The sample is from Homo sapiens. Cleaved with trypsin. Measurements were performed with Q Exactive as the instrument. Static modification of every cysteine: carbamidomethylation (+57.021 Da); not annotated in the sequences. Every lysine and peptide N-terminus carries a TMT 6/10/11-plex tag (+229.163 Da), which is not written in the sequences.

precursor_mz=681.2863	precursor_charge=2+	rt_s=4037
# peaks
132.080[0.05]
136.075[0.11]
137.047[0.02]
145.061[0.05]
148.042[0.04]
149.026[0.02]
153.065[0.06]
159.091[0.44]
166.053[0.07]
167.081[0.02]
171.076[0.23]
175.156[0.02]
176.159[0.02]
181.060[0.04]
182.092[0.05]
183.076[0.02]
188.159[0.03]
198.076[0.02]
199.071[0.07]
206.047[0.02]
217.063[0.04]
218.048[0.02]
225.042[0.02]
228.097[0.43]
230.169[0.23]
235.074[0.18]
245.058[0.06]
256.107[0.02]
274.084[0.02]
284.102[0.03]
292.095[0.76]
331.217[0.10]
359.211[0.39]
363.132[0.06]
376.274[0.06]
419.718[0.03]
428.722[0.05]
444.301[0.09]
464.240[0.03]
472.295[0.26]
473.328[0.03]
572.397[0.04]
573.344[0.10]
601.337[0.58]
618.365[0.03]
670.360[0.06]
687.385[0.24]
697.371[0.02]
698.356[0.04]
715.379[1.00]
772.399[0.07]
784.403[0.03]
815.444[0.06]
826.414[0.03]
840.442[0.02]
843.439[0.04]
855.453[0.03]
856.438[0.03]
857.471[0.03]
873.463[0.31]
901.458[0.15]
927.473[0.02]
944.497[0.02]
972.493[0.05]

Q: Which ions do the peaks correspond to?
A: y1 +M(ox) = 166.05, b1 +E = 359.21, b2 +L = 472.30, b3 +E = 601.34, b4 +N = 715.38, b5 +W = 901.46, b6 +A = 972.49, y1-H2O = 148.04, y2-H3PO4 = 235.07, y3-H3PO4 = 292.10, y4-H3PO4 = 363.13, b4-H2O = 697.37, b4-NH3 = 698.36, a1 = 331.22, a2 = 444.30, a3 = 573.34, a4 = 687.39, a5 = 873.46, a6 = 944.50, W immonium = 159.09, whole tag = 230.17

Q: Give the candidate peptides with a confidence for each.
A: ELENWAGS(ph)M(ox)
Certainty: almost certain, 99%
Not ruled out: none close